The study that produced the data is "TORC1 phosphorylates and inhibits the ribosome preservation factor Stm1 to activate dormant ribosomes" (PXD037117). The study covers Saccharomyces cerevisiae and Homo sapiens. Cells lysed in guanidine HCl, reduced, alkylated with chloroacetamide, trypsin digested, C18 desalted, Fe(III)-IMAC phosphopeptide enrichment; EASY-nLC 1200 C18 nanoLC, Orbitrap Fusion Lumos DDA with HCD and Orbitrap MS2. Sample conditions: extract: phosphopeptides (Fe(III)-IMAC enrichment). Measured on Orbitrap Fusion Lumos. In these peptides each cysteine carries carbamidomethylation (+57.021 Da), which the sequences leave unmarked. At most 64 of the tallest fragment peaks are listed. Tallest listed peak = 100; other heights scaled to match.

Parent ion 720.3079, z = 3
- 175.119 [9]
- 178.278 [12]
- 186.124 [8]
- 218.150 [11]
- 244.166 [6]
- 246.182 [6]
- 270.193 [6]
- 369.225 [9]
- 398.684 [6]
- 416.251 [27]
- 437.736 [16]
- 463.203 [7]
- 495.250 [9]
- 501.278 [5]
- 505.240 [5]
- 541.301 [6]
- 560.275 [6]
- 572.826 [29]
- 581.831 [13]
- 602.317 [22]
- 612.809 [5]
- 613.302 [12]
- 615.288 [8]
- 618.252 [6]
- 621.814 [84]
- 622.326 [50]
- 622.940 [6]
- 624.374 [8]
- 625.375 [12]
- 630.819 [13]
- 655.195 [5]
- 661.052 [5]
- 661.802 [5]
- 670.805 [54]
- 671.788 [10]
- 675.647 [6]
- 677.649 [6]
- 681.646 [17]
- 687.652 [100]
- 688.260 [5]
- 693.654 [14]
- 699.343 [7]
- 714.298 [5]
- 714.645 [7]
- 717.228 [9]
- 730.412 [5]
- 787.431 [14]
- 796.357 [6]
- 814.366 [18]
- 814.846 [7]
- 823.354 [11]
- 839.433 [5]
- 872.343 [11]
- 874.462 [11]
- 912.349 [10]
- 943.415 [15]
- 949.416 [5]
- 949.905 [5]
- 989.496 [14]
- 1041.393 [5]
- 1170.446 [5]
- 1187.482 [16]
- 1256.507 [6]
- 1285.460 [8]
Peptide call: RLSGSS(ph)EDEEDSGKGEPTAK (confidence 0.75); else RLS(ph)GSSEDEEDSGKGEPTAK (confidence 0.10); else RLSGS(ph)SEDEEDSGKGEPTAK (confidence 0.10)
Identified fragments, taking the likeliest candidate: 218.150 (y2) | 416.251 (y4) | 602.317 (y6) | 730.412 (y7) | 787.431 (y8) | 874.462 (y9) | 437.736 (y9²⁺) | 989.496 (y10) | 495.250 (y10²⁺) | 270.193 (b2) | 501.278 (b5) | 912.349 (b8) | 1041.393 (b9) | 1285.460 (b11) | 872.343 (b16²⁺) | 615.288 (y12-H2O²⁺) | 699.343 (b7-H3PO4) | 814.366 (b8-H3PO4) | 943.415 (b9-H3PO4) | 1187.482 (b11-H3PO4) | 823.354 (b16-H3PO4²⁺) | 687.652 (precursor-H3PO4³⁺) | 186.124 (GK internal)